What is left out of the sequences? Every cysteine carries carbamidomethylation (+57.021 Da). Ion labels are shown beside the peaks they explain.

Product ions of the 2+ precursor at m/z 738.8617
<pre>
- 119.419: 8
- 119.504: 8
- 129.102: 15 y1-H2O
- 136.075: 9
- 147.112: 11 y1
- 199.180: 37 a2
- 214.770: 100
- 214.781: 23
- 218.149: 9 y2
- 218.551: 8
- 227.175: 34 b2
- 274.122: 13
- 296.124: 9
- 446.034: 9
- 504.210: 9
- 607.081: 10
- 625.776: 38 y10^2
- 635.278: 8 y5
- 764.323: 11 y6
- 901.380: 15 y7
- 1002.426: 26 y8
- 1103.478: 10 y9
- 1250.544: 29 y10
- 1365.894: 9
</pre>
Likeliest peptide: LLFTTHECQEAK
Posterior probability: 0.99
Modifications: only the fixed ones | Order taken from the database: C8-E10

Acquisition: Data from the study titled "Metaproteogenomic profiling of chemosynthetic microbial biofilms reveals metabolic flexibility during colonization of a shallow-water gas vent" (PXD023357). Sample details: organism: microbial mat metagenome (Epsilon- and Gammaproteobacteria); material: filamentous microbial biofilm; setting: shallow-water marine gas vent, about 3 m depth; extract: total protein, Laemmli buffer and urea, in-gel trypsin digest; method: label-free nanoLC-MS/MS, C18, Q Exactive HF, data-dependent acquisition. Proteolytic enzyme: trypsin.